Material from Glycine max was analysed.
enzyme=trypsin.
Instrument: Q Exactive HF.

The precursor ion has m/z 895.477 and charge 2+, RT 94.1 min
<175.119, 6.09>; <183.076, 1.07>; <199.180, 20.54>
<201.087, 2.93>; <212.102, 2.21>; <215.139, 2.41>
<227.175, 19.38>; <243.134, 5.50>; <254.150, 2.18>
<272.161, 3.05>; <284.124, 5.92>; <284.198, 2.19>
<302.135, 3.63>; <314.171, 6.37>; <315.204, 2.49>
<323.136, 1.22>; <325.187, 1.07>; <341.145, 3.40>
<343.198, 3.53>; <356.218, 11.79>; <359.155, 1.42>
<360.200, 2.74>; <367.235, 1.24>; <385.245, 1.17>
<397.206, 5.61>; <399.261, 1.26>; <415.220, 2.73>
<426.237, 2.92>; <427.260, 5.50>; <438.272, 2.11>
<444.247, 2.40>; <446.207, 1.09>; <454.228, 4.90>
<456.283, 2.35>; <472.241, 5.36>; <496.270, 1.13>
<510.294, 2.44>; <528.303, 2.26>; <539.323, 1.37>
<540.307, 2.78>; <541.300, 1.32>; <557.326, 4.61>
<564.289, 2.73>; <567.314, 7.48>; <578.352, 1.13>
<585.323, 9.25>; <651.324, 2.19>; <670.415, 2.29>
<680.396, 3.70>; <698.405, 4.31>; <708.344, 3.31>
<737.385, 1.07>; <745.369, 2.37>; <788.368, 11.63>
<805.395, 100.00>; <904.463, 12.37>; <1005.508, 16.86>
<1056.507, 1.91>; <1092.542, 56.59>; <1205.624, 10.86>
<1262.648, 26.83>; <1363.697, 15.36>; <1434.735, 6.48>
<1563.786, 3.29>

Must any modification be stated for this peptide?
Nope.

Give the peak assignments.
175.119 → y1
183.076 → internal EA-18
199.180 → a2
201.087 → internal EA
215.139 → internal LE-28
227.175 → b2
243.134 → internal LE
254.150 → internal VPG
272.161 → internal TGI
284.124 → internal EAT-18
302.135 → internal EAT
314.171 → internal LEA
343.198 → internal ATGI
356.218 → b3
359.155 → internal EATG
360.200 → y3
399.261 → a4
415.220 → internal LEAT
427.260 → b4
446.207 → internal PGSGF
510.294 → b5-18
528.303 → b5
557.326 → a6
564.289 → y5
567.314 → b6-18
585.323 → b6
651.324 → y6
670.415 → a7
680.396 → b7-18
698.405 → b7
708.344 → y7
788.368 → y8-17
805.395 → y8
904.463 → y9
1005.508 → y10
1092.542 → y11
1205.624 → y12
1262.648 → y13
1363.697 → y14
1434.735 → y15
1563.786 → y16

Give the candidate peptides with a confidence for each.
1. LLEATGISTVPGSGFGQR 99%